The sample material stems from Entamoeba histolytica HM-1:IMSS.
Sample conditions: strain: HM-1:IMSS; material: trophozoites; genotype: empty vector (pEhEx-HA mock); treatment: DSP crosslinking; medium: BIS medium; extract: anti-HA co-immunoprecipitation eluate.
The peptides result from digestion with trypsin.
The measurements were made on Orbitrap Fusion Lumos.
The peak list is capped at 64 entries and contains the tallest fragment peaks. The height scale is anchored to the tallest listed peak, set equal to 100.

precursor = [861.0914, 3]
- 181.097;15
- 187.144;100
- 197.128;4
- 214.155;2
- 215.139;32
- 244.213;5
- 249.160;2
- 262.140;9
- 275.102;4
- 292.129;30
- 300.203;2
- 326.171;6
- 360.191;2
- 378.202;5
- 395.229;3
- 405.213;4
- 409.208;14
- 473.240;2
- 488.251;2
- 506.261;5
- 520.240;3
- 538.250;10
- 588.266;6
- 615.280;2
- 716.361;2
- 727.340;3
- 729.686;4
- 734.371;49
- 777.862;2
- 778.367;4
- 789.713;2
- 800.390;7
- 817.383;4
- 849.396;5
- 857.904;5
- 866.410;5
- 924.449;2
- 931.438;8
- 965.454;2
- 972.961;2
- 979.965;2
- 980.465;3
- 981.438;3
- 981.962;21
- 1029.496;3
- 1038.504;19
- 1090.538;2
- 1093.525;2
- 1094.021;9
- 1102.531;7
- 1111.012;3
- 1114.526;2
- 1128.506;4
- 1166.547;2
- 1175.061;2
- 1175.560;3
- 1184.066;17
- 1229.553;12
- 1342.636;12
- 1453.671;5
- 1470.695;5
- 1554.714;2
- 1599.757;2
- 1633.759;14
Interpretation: TIYQLTFDTHRDQLDPVEFDK
Posterior probability: 99%
Chemical formula: C116H173N29O38
Precursor mass error: +1.1 ppm
Explained intensity: 76%
Stretches of unproven order: T1-I2, T9-D12, Q13-L14, P16-V17, D20-K21
Identified fragments: a_2 = 187.144, b_2-H2O = 197.128, b_2 = 215.139, y_2 = 262.140, YQ internal = 292.129, LDP internal = 326.171, b_3-H2O = 360.191, b_3 = 378.202, IYQ internal = 405.213, y_3 = 409.208, PVEF internal = 473.240, b_4-H2O = 488.251, b_4 = 506.261, y_4-H2O = 520.240, y_4 = 538.250, PVEFD internal = 588.266, y_6-H2O = 716.361, y_6 = 734.371, y_19+++ = 789.713, y_13++ = 800.390, y_7 = 849.396, y_14++ = 857.904, b_15++ = 924.449, y_15++ = 931.438, b_8-NH3 = 965.454, y_16++ = 981.962, y_17-H2O++ = 1029.496, y_17++ = 1038.504, y_9 = 1090.538, y_18-H2O++ = 1093.525, y_18-NH3++ = 1094.021, y_18++ = 1102.531, y_19-H2O++ = 1175.061, y_19-NH3++ = 1175.560, y_19++ = 1184.066